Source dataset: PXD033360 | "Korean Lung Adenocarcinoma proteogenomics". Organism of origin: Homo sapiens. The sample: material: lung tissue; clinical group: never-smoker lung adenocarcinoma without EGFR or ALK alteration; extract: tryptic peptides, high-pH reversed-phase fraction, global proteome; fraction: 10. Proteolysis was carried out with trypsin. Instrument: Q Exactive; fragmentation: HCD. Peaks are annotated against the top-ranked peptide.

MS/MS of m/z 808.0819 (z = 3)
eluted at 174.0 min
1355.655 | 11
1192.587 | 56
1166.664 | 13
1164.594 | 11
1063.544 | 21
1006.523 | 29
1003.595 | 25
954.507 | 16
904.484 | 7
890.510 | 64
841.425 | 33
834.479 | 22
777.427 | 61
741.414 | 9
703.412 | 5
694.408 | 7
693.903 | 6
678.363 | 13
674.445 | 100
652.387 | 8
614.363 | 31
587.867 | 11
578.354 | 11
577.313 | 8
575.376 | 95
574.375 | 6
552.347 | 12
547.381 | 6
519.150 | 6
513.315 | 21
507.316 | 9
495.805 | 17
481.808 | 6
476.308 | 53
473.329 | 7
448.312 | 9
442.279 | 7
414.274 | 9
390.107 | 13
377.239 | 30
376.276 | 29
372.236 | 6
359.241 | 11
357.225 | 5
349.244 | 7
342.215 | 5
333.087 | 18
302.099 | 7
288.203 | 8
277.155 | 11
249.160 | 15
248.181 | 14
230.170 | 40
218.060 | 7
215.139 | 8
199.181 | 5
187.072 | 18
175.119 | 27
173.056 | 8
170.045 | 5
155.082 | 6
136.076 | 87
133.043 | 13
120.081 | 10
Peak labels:
m/z 175.119: y1 +R
m/z 288.203: y2 +L
m/z 359.241: y3 +A
m/z 577.313: y5 +AM[+15.9949]
m/z 678.363: y6 +T
m/z 841.425: y7 +Y
m/z 954.507: y8 +I
m/z 377.239: b1 +[+229.1629]-F
m/z 476.308: b2 +V
m/z 575.376: b3 +V
m/z 674.445: b4 +V
m/z 834.479: b5 +C[+57.0215]
m/z 1006.523: b7 +GD
m/z 1063.544: b8 +G
m/z 1192.587: b9 +E
m/z 1355.655: b10 +Y
m/z 342.215: y3-NH3
m/z 442.279: y4-CH4SO
m/z 513.315: y5-CH4SO
m/z 614.363: y6-CH4SO
m/z 777.427: y7-CH4SO
m/z 890.510: y8-CH4SO
m/z 1003.595: y9-CH4SO
m/z 1166.664: y10-CH4SO
m/z 349.244: a1
m/z 448.312: a2
m/z 547.381: a3
m/z 1164.594: a9
m/z 173.056: int. GD
m/z 187.072: int. GE
m/z 218.060: int. C[+57.0215]G
m/z 249.160: int. YI-CO
m/z 277.155: int. YI
m/z 302.099: int. DGE
m/z 333.087: int. C[+57.0215]GD
m/z 390.107: int. C[+57.0215]GDG
m/z 120.081: Imm-F
m/z 133.043: Imm-C(cam)
m/z 136.076: Imm-Y
m/z 230.170: cleaved tag
Assignment: [+229.1629]-FVVVC[+57.0215]GDGEYIIYTAM[+15.9949]ALR (very high)
Modifications: a TMT 6/10/11-plex tag on the N-terminus, carbamidomethylation on C5 and oxidation on M16
Molecular formula: C107[13C]4H173N24[15N]O31S2
Error: -1.5 ppm
Intensity explained: 83%
Backbone bonds with an ion: 16 of 18
Source protein: Coatomer subunit beta' (COPB2, P35606)
Position in protein: 366-384
Protein's organism: Homo sapiens
Residues the ladder does not order: G6-D7, A15-M16